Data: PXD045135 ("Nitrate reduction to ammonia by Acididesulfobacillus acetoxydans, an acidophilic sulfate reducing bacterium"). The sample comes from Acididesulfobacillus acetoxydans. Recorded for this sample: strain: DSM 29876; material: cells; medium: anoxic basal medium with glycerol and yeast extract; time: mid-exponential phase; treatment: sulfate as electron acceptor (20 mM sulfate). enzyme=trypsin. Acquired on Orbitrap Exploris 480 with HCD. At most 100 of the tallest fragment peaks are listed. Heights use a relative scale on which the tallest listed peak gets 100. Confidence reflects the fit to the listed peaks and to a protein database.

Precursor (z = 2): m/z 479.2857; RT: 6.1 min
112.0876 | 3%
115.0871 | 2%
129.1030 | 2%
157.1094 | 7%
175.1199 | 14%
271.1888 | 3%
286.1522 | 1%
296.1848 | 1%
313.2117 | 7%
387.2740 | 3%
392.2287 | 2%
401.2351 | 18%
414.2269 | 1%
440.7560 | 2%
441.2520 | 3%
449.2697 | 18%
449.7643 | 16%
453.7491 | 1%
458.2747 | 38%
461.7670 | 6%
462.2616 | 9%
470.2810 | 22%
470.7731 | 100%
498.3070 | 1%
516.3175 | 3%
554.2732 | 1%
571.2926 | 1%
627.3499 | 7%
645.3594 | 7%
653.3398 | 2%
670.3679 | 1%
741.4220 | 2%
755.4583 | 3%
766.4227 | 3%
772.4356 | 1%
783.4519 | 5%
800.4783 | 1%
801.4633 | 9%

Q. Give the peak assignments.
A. precursor-NH3^2 470.77, precursor-H2O^2 470.28, y6^2 401.24, y1 175.12, y6 801.46, y1-H2O 157.11, y5-H2O 627.35, y5 645.36, b2 313.21, b6 783.45, y4 516.32, y3 387.27, immonium R-NH3 112.09, b6-NH3 766.42, a6 755.46, b6^2 392.23, b5-NH3 653.34, b2-NH3 296.18, b4-NH3 554.27, b4 571.29, y4-H2O 498.31, b5 670.37, b4^2 286.15

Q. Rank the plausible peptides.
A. RREEVLR
Conf.: near certain

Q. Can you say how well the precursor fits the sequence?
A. We calculate m/z 479.2831, so the error is +5.5 ppm.

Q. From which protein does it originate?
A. HD/PDEase domain protein (DEACI_2523, A0A8S0VXF6), residues 175 to 181.

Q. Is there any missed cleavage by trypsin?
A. 2 in total, after R1 and R2.

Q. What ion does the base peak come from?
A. m/z 470.7731 is due to precursor-NH3^2, that is, the whole peptide after loss of ammonia.